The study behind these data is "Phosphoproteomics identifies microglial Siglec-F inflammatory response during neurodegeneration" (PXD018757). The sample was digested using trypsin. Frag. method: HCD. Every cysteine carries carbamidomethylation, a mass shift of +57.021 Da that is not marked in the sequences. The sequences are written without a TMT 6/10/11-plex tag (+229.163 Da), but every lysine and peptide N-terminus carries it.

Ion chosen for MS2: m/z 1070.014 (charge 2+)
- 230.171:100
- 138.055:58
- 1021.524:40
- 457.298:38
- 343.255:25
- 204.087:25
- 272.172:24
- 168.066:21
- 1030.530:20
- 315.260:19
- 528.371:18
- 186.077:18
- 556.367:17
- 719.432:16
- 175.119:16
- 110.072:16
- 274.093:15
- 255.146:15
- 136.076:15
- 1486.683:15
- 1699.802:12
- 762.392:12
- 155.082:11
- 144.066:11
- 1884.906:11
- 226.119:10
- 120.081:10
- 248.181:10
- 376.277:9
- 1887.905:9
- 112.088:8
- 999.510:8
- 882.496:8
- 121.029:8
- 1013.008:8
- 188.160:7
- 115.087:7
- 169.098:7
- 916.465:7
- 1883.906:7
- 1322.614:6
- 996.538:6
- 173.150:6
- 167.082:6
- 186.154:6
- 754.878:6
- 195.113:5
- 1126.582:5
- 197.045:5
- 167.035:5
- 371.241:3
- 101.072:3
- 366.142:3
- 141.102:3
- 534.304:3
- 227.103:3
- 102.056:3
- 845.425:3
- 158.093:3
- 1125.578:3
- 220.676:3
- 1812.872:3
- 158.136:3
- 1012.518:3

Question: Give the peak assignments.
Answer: 230.171 intact tag | 457.298 b2+ | 343.255 b1+ | 272.172 y2+ | 315.260 a1+ | 528.371 a3+ | 556.367 b3+ | 719.432 b4+ | 175.119 y1+ | 255.146 y2-NH3+ | 136.076 imm Y | 762.392 y7+ | 112.088 imm R-NH3 | 882.496 b5+ | 916.465 y9-H3PO4+ | 1322.614 y12-H3PO4+ | 996.538 b6+ | 371.241 y3+ | 534.304 y4+ | 102.056 imm E | 845.425 y8-H3PO4+ | 158.093 y1-NH3+ | 1125.578 b7+

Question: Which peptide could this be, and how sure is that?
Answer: {"INVYYNEAT(ph)GGNYVPR": "firm"}

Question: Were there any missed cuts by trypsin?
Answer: None present.

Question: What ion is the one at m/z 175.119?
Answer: At m/z 175.119 the ion is y1+, which denotes the last residue (R), charge 1+.